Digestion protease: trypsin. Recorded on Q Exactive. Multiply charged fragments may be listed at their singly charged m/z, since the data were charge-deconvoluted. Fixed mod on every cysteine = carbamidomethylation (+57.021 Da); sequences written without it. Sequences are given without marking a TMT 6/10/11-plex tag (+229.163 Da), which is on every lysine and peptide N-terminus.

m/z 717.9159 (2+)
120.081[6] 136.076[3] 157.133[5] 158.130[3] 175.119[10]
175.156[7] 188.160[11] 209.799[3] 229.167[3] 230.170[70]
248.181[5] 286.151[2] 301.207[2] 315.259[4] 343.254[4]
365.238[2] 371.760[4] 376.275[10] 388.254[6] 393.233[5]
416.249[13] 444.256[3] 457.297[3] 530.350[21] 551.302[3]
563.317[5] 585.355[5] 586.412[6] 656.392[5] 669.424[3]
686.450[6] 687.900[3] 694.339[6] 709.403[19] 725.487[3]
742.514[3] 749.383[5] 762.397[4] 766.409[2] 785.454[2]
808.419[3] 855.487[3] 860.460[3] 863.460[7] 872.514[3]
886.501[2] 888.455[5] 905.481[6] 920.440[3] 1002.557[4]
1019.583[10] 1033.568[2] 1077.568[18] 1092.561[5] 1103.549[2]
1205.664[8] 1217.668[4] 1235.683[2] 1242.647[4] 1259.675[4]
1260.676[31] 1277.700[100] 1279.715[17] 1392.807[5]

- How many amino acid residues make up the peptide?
  8 amino acid residues.

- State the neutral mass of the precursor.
  The value is 1433.817 Da, the product of (m/z − 1.00728) and 2.

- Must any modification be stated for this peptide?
  No reportable modification.

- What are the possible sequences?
  WFGERPGK, 95%

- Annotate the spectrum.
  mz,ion
376.275,y1
530.350,y3
686.450,y4
872.514,y6
1019.583,y7
416.249,b1
563.317,b2
749.383,b4
905.481,b5
669.424,y4-NH3
855.487,y6-NH3
1002.557,y7-NH3
888.455,b5-NH3
388.254,a1
709.403,precursor-NH3^2
120.081,imm F
230.170,cleaved tag

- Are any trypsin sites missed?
  No missed cleavages.